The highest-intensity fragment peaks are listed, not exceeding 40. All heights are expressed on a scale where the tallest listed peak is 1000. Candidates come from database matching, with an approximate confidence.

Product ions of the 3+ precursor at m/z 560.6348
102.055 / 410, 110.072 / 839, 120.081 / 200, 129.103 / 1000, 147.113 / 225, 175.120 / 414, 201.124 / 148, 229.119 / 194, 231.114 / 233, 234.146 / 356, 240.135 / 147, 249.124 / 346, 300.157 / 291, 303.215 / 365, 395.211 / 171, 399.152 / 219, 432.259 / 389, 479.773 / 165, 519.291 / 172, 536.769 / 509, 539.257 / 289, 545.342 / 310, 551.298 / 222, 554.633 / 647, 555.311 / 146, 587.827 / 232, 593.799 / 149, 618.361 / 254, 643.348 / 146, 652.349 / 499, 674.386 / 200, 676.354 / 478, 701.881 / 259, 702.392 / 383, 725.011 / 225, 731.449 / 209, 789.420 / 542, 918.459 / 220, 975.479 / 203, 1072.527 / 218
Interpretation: EFKEKTQIAELESK
Estimated confidence: strong
Modified residues: none; Elemental formula: C74H122N18O26; Precursor error: +2.9 ppm; Cleavages seen: 4 of 13; Precursor neutral mass: 1678.883 Da
Interpreted peaks: {"y1": 147.113, "y2": 234.146, "y6": 676.354, "y12(2+)": 702.392, "y1-18": 129.103, "a1": 102.055, "a2": 249.124, "parent-18(3+)": 554.633, "imm F": 120.081}

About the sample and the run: Species listed for the study: Nitratidesulfovibrio vulgaris str. Hildenborough and Methanococcus maripaludis S2. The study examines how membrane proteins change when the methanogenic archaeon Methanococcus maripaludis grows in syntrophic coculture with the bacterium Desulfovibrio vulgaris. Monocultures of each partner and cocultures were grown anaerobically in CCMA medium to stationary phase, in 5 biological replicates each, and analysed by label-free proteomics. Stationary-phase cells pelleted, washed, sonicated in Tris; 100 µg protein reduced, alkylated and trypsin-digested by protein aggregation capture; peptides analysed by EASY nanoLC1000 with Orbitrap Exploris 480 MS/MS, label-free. Experimental condition: material: whole cells; medium: CCMA medium, anaerobic, 37 °C; time: stationary phase. Proteins were cut into peptides with trypsin. The spectra come from Orbitrap Exploris 480, and fragmentation was by HCD.